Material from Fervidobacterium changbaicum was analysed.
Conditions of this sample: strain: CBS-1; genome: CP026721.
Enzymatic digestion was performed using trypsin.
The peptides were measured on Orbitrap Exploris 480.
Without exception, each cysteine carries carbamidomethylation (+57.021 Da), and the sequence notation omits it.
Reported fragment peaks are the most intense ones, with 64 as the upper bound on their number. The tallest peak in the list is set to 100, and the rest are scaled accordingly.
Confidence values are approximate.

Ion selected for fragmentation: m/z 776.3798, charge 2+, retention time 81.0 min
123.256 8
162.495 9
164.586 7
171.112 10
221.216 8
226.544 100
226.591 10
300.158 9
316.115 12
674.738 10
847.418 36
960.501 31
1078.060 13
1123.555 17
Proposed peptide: IGEEYISDLDQ[Deamidated]LR
Probability correct: 0.80
Other contenders: other [0.20]
Measured neutral mass: 1550.745 Da
Interpreted peaks:
y7 847.418
y8 960.501
y9 1123.555
b2 171.112
b3 300.158
internal GEE 316.115